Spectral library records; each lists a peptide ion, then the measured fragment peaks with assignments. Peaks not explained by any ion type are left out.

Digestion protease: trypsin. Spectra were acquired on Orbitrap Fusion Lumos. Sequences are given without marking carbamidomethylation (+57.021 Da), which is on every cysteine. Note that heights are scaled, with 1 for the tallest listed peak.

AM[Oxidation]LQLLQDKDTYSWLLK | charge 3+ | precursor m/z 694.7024
1864.017: 1.00 "y15"
219.079: 0.87 "b2"
1732.916: 0.68 "y14-H2O"
1622.878: 0.66 "y13"
242.150: 0.62 "LQ internal"
1509.792: 0.49 "y12"
1025.528: 0.49 "y8"
1378.689: 0.44 "y11-H2O"
260.196: 0.43 "y2"
1268.654: 0.42 "y10"
355.234: 0.41 "LQL internal"
1396.709: 0.39 "y11"
147.113: 0.38 "y1"
129.102: 0.37 "y1-H2O"
159.091: 0.36 "Imm-W"
1750.932: 0.36 "y14"
155.081: 0.32 "b2-CH4SO"
910.500: 0.30 "y7"
646.391: 0.23 "y5"
373.280: 0.21 "y3"
809.455: 0.18 "y6"
332.164: 0.18 "b3"
130.086: 0.16 "y1-NH3"
1153.628: 0.14 "y9"
559.359: 0.11 "y4"
214.154: 0.11 "LQ-CO internal"
136.075: 0.11 "Imm-Y"
460.223: 0.11 "b4"
509.307: 0.11 "b5-CH4SO"
1947.060: 0.10 "y16-CH4SO"
573.307: 0.10 "b5"
233.131: 0.10 "M[Oxidation]L-CO internal"
268.165: 0.09 "b3-CH4SO"
199.180: 0.09 "LL-CO internal"
1846.001: 0.08 "y15-H2O"
622.392: 0.07 "b6-CH4SO"
1604.861: 0.07 "y13-H2O"
101.071: 0.07 "Imm-Q"
274.118: 0.06 "SW internal"
227.175: 0.06 "LL internal"
396.226: 0.06 "y6-H2O^2+"
387.202: 0.06 "SWL internal"
261.126: 0.06 "M[Oxidation]L internal"
Confidence in the match: confident

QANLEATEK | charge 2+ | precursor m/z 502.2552
297.119: 1.00 "b3-NH3"
577.282: 0.87 "y5"
448.240: 0.85 "y4"
155.081: 0.77 "AT-H2O internal"
147.113: 0.49 "y1"
804.409: 0.47 "y7"
377.203: 0.46 "y3"
258.145: 0.45 "y2-H2O"
129.102: 0.41 "y1-H2O"
690.365: 0.39 "y6"
559.271: 0.38 "y5-H2O"
183.076: 0.37 "b2-NH3"
101.071: 0.34 "a1"
276.155: 0.32 "y2"
538.261: 0.31 "b5-H2O"
172.108: 0.30 "a2"
182.092: 0.27 "b2-H2O"
130.086: 0.27 "y1-NH3"
430.229: 0.25 "y4-H2O"
145.097: 0.24 "AT-CO internal"
296.134: 0.19 "b3-H2O"
102.055: 0.19 "Imm-E"
875.441: 0.18 "y8"
609.298: 0.17 "b6-H2O"
173.092: 0.17 "AT internal"
787.386: 0.15 "y7-NH3"
200.103: 0.14 "b2"
410.203: 0.12 "b4-NH3"
710.344: 0.12 "b7-H2O"
409.219: 0.12 "b4-H2O"
839.386: 0.11 "b8-H2O"
Confidence in the match: confident

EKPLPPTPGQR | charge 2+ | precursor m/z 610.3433
752.403: 1.00 "y7"
962.538: 0.30 "y9"
240.134: 0.11 "b2-H2O"
655.351: 0.08 "y6"
183.149: 0.06 "PL-CO internal"
468.282: 0.06 "b4"
211.144: 0.05 "PL internal"
865.493: 0.04 "y8"
258.144: 0.04 "b2"
327.202: 0.03 "a3"
735.379: 0.03 "y7-NH3"
450.270: 0.03 "b4-H2O"
328.180: 0.02 "y6^2+"
440.285: 0.02 "a4"
457.253: 0.02 "y4"
355.198: 0.02 "b3"
481.776: 0.01 "y9^2+"
545.826: 0.01 "y10^2+"
175.119: 0.01 "y1"
Confidence in the match: confident

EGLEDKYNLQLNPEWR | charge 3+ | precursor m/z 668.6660
587.293: 1.00 "y4"
814.420: 0.67 "y6"
701.336: 0.61 "y5"
931.415: 0.37 "b8-H2O"
361.198: 0.35 "y2"
942.479: 0.24 "y7"
1044.499: 0.16 "b9-H2O"
817.372: 0.13 "b7-H2O"
925.452: 0.12 "y7-NH3"
949.427: 0.12 "b8"
684.311: 0.11 "y5-NH3"
1062.512: 0.10 "b9"
570.269: 0.10 "y4-NH3"
187.071: 0.08 "b2"
175.119: 0.08 "y1"
101.071: 0.08 "Imm-Q"
490.239: 0.06 "y3"
344.171: 0.06 "y2-NH3"
1169.604: 0.06 "y9"
169.061: 0.06 "b2-H2O"
1055.563: 0.06 "y8"
102.055: 0.06 "a1"
282.145: 0.05 "b3-H2O"
411.188: 0.05 "b4-H2O"
136.076: 0.05 "Imm-Y"
924.466: 0.05 "y7-H2O"
242.150: 0.05 "LQ internal"
521.235: 0.05 "DKYN internal"
1332.667: 0.05 "y10"
526.215: 0.04 "b5-H2O"
228.134: 0.04 "NL internal"
835.389: 0.04 "b7"
243.133: 0.04 "LE internal"
1686.813: 0.04 "y13-H2O"
300.157: 0.04 "b3"
244.129: 0.04 "DK internal"
227.102: 0.03 "PE internal"
654.309: 0.03 "b6-H2O"
1704.835: 0.03 "y13"
472.227: 0.03 "y3-H2O"
278.113: 0.03 "YN internal"
1460.761: 0.03 "y11"
1173.548: 0.03 "b10-NH3"
391.198: 0.02 "YNL internal"
429.202: 0.02 "b4"
Confidence in the match: confident

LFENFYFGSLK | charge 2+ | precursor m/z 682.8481
173.128: 1.00 "SL-CO internal"
233.165: 0.91 "a2"
120.081: 0.82 "Imm-F"
1104.532: 0.69 "y9"
258.144: 0.68 "GSL internal"
975.494: 0.46 "y8"
714.381: 0.46 "y6"
551.317: 0.45 "y5"
201.123: 0.41 "SL internal"
404.250: 0.33 "y4"
261.159: 0.32 "b2"
861.450: 0.29 "y7"
1086.519: 0.22 "y9-H2O"
260.197: 0.20 "y2"
391.161: 0.16 "FEN internal"
1251.597: 0.14 "y10"
147.113: 0.14 "y1"
249.123: 0.13 "FE-CO internal"
277.118: 0.12 "FE internal"
347.229: 0.09 "y3"
129.102: 0.09 "y1-H2O"
244.093: 0.08 "EN internal"
136.076: 0.07 "Imm-Y"
373.151: 0.07 "FEN-H2O internal"
425.179: 0.06 "NFY internal"
958.462: 0.06 "y8-NH3"
130.086: 0.05 "y1-NH3"
311.137: 0.05 "FY internal"
240.134: 0.05 "GSL-H2O internal"
386.241: 0.04 "y4-H2O"
226.082: 0.04 "EN-H2O internal"
183.113: 0.04 "SL-H2O internal"
Confidence in the match: confident

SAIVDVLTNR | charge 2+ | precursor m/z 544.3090
717.388: 1.00 "y6"
816.456: 0.95 "y7"
602.361: 0.41 "y5"
272.160: 0.34 "b3"
503.293: 0.27 "y4"
929.539: 0.17 "y8"
390.208: 0.15 "y3"
159.076: 0.13 "b2"
185.165: 0.13 "IV-CO internal"
131.081: 0.12 "a2"
328.186: 0.07 "IVD internal"
175.119: 0.07 "y1"
213.159: 0.06 "IV internal"
486.258: 0.05 "b5"
373.179: 0.04 "y3-NH3"
700.360: 0.04 "y6-NH3"
468.242: 0.03 "b5-H2O"
353.218: 0.03 "b4-H2O"
289.161: 0.03 "y2"
371.228: 0.03 "b4"
215.103: 0.03 "VD internal"
799.434: 0.02 "y7-NH3"
585.325: 0.02 "b6"
157.133: 0.02 "AI-CO internal"
185.129: 0.02 "AI internal"
343.234: 0.02 "a4"
187.107: 0.01 "VD-CO internal"
798.446: 0.01 "y7-H2O"
699.374: 0.01 "y6-H2O"
427.253: 0.01 "IVDV internal"
244.165: 0.01 "a3"
Confidence in the match: confident